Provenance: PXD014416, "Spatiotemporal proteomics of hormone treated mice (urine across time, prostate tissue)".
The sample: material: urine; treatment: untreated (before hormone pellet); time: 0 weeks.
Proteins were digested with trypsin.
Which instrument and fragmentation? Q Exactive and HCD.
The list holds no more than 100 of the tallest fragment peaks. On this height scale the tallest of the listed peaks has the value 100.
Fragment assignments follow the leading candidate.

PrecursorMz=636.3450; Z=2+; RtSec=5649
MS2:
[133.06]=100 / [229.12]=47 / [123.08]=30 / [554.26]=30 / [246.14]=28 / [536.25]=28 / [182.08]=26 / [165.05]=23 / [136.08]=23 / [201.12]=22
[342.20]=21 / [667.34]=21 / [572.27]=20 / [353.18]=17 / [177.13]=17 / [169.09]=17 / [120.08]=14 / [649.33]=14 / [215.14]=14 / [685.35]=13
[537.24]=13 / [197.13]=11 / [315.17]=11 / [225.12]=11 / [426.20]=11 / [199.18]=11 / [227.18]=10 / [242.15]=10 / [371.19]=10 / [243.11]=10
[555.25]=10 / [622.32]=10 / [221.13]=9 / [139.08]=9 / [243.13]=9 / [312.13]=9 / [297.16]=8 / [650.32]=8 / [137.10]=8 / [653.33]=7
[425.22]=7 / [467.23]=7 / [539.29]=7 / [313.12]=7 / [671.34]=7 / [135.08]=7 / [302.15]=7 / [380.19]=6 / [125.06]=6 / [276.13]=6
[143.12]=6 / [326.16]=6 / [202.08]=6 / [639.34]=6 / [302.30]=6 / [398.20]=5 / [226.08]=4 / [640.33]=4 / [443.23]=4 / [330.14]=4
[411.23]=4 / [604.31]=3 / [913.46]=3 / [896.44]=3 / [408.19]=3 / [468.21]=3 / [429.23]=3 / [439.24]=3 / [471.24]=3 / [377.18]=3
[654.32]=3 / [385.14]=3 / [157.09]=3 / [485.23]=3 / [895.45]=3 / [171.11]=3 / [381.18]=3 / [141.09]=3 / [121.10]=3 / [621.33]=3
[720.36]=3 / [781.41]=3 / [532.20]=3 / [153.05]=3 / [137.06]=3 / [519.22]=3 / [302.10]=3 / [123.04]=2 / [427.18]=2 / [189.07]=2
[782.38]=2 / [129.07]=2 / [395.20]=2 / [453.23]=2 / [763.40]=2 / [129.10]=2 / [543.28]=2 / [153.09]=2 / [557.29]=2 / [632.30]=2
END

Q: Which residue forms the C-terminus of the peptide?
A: Asparagine, written N.

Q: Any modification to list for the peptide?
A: Nope.

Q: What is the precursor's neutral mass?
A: 1270.675 Da, from (m/z − 1.00728) × 2.

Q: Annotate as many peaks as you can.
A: 133.06 -> y1 +N, 246.14 -> y2 +L, 243.13 -> b2 +EL, 371.19 -> b3 +Q, 485.23 -> b4 +N, 572.27 -> b5 +S, 685.35 -> b6 +I, 913.46 -> b8 +ID, 229.12 -> y2-NH3, 342.20 -> y3-NH3, 225.12 -> b2-H2O, 353.18 -> b3-H2O, 467.23 -> b4-H2O, 468.21 -> b4-NH3, 554.26 -> b5-H2O, 667.34 -> b6-H2O, 781.41 -> b7-NH3, 895.45 -> b8-H2O, 896.44 -> b8-NH3, 215.14 -> a2, 297.16 -> int(NSI-H2O), 312.13 -> int(QNS-H2O), 315.17 -> int(NSI), 330.14 -> int(QNS), 429.23 -> int(SIID), 443.23 -> int(LQNS)

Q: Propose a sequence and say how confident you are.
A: ELQNSIIDLLN - secure, 99%